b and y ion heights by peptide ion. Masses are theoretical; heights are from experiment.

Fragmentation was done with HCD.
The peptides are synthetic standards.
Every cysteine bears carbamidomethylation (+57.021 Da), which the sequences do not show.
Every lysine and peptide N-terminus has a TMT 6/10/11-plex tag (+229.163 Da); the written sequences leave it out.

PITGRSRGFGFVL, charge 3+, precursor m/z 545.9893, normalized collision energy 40
```
(132.102,100) y1
(231.170,52) y2
(377.742,26) b5^2+
(378.239,9) y3
(440.307,43) b2
(499.309,13) b7^2+
(519.796,30) y9^2+
(527.820,4) b8^2+
(541.355,22) b3
(548.307,9) y10^2+
(598.376,9) b4
(598.830,13) y11^2+
(601.354,13) b9^2+
(629.865,78) b10^2+
(703.399,74) b11^2+
(882.483,17) y8
```

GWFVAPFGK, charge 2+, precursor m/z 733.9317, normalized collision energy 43
```
(287.192,68) b1
(339.213,2) y4^2+
(376.276,20) y1
(433.297,44) y2
(473.271,78) b2
(580.366,15) y3
(620.339,100) b3
(677.418,94) y4
(719.408,56) b4
(748.456,36) y5
(790.445,29) b5
(847.524,9) y6
(994.592,4) y7
(1034.566,1) b7
```

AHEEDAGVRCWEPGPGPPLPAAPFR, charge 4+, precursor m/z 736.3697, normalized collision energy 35
```
(175.119,7) y1
(219.637,2) b2^2+
(281.161,2) y5^2+
(284.158,3) b3^2+
(301.207,8) b1
(329.687,17) y6^2+
(348.679,4) b4^2+
(406.193,9) b5^2+
(419.240,10) y3
(434.756,2) y8^2+
(438.266,8) b2
(441.711,3) b6^2+
(470.222,5) b7^2+
(483.282,44) y9^2+
(490.277,9) y4
(514.244,2) b11^3+
(519.756,1) b8^2+
(557.258,5) b12^3+
(560.319,5) y11^2+
(561.314,11) y5
(567.309,6) b3
(588.830,2) y12^2+
(589.609,2) b13^3+
(597.807,4) b9^2+
(608.616,1) b14^3+
(637.356,4) y13^2+
(658.367,100) y6
(677.822,6) b10^2+
(696.351,4) b4
(770.862,16) b11^2+
(771.451,8) y7
(811.378,20) b5
(835.383,76) b12^2+
(868.504,74) y8
(882.415,2) b6
(883.910,6) b13^2+
(912.420,59) b14^2+
(939.437,4) b7
(960.947,3) b15^2+
(965.557,30) y9
(989.457,69) b16^2+
(1022.578,19) y10
(1031.028,1) y19^2+
(1037.984,3) b17^2+
(1038.505,5) b8
(1066.547,1) y20^2+
(1086.510,2) b18^2+
(1119.631,5) y11
(1143.052,4) b19^2+
(1176.652,4) y12
(1273.705,3) y13
(1669.759,2) b12
```

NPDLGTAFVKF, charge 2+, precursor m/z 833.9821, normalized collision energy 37
```
(344.213,100) b1
(441.266,8) b2
(523.344,46) y2
(556.293,77) b3
(622.413,27) y3
(669.377,16) b4
(726.398,12) b5
(751.443,23) b10^2+
(769.481,25) y4
(827.446,17) b6
(840.518,22) y5
(898.483,23) b7
(941.566,12) y6
(998.587,29) y7
(1045.552,27) b8
(1111.671,30) y8
(1144.620,15) b9
(1226.698,6) y9
(1323.751,47) y10
```

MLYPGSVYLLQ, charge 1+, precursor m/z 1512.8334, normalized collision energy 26
```
(361.211,5) b1
(474.295,14) b2
(536.308,2) y4
(637.358,74) b3
(734.411,3) b4
(791.432,7) b5
(876.483,48) y8
(878.464,19) b6
(977.533,51) b7
(1039.546,13) y9
(1140.596,53) b8
(1152.630,2) y10
(1253.680,82) b9
(1366.764,100) b10
```

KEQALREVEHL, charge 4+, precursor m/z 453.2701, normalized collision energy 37
```
(132.102,11) y1
(269.161,12) y2
(294.218,5) b1^2+
(358.739,12) b2^2+
(395.589,9) b6^3+
(422.768,17) b3^2+
(438.603,23) b7^3+
(458.287,17) b4^2+
(471.626,17) b8^3+
(514.640,100) b9^3+
(560.326,8) b10^3+
(592.879,2) b6^2+
(626.314,1) y5
(657.401,6) b7^2+
(706.935,4) b8^2+
(771.456,13) b9^2+
```

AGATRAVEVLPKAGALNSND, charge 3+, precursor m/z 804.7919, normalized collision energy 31
```
(248.088,21) y2
(301.207,21) b1
(335.120,14) y3
(343.711,21) b5^2+
(428.764,14) b7^2+
(429.266,14) b3
(449.163,14) y4
(493.285,93) b8^2+
(542.819,50) b9^2+
(599.361,100) b10^2+
(826.517,36) b12^2+
(862.035,21) b13^2+
(890.546,21) b14^2+
(926.064,29) b15^2+
(982.607,21) b16^2+
(985.563,7) b8
(1039.628,29) b17^2+
(1056.584,14) y19^2+
(1083.144,7) b18^2+
(1084.631,21) b9
(1118.600,7) y9
(1197.715,29) b10
(1215.653,57) y10
(1328.737,7) y11
(1427.806,7) y12
```

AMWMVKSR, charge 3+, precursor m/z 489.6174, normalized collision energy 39
```
(175.119,85) y1
(262.151,18) y2
(301.207,58) b1
(310.208,5) y3^2+
(359.742,9) y4^2+
(425.263,11) y5^2+
(432.248,100) b2
(518.302,27) y6^2+
(583.822,58) y7^2+
(603.351,66) b6^2+
(618.327,95) b3
(646.867,57) b7^2+
(718.477,13) y4
(749.368,52) b4
(848.436,15) b5
(849.518,13) y5
(1035.597,9) y6
(1166.638,2) y7
```

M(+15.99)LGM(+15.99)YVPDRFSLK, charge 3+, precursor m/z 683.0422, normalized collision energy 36
```
(376.276,34) y1
(377.206,12) b1
(440.284,100) y5^2+
(489.360,15) y2
(490.290,7) b2
(497.798,2) y6^2+
(546.324,25) y7^2+
(547.311,8) b3
(576.392,25) y3
(595.858,11) y8^2+
(677.390,25) y9^2+
(694.347,11) b4
(723.460,33) y4
(779.418,11) y11^2+
(835.961,10) y12^2+
(857.410,9) b5
(879.561,3) y5
(956.478,3) b6
(1091.641,13) y7
(1168.558,2) b8
```

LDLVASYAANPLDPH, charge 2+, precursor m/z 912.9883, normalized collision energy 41
```
(156.077,100) y1
(253.130,84) y2
(343.254,11) b1
(368.156,3) y3
(458.281,62) b2
(571.365,35) b3
(578.293,2) y5
(670.434,26) b4
(741.471,19) b5
(828.503,17) b6
(991.566,5) b7
(1062.603,7) b8
(1133.640,3) b9
(1247.683,2) b10
```

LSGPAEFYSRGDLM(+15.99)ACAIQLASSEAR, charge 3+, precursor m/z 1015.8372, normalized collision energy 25
```
(175.119,18) y1
(246.156,36) y2
(343.254,22) b1
(430.286,14) b2
(487.308,11) b3
(549.263,9) y5
(669.356,17) b10^2+
(755.380,100) b12^2+
(784.440,18) b6
(811.922,12) b13^2+
(861.442,12) y8
(885.440,13) b14^2+
(931.509,9) b7
(974.527,16) y9
(1093.035,17) b18^2+
(1131.536,24) y20^2+
(1157.064,14) b19^2+
(1213.606,11) b20^2+
(1249.125,11) b21^2+
(1276.631,12) y12
(1280.102,20) y23^2+
(1352.129,38) y25^2+
(1400.678,41) b24^2+
(1436.196,18) b25^2+
(1536.751,32) y14
```

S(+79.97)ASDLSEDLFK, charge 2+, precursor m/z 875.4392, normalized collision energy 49
```
(376.276,100) y1
(523.344,46) y2
(636.428,31) y3
(751.455,10) y4
```

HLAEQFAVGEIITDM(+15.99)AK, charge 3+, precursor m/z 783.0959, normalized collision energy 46
```
(184.118,1) b1^2+
(240.660,13) b2^2+
(276.179,17) b3^2+
(340.700,30) b4^2+
(367.229,66) b1
(376.276,37) y1
(404.729,100) b5^2+
(447.313,28) y2
(478.264,29) b6^2+
(480.313,47) b2
(513.782,7) b7^2+
(551.350,44) b3
(594.348,4) y3
(680.393,57) b4
(709.375,2) y4
(808.451,55) b5
(810.423,5) y5
(955.520,13) b6
(1026.557,10) b7
(1125.625,2) b8
(1182.647,1) b9
(1311.689,1) b10
```

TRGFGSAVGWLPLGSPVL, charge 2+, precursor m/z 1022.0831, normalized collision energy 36
```
(231.170,15) y2
(328.223,73) y3
(415.255,11) y4
(472.277,3) y5
(487.319,7) b2
(531.798,33) b9^2+
(544.340,2) b3
(585.361,2) y6
(624.838,83) b10^2+
(681.380,100) b11^2+
(682.413,45) y7
(691.409,2) b4
(729.906,18) b12^2+
(748.430,3) b5
(786.448,17) b13^2+
(795.497,7) y8
(814.959,23) b14^2+
(835.462,4) b6
(858.475,25) b15^2+
(906.500,9) b7
(907.002,2) b16^2+
(956.536,8) b17^2+
(1005.568,14) b8
(1062.589,39) b9
(1248.669,51) b10
(1361.753,81) b11
(1458.806,2) b12
(1571.890,6) b13
(1628.911,10) b14
(1715.943,13) b15
```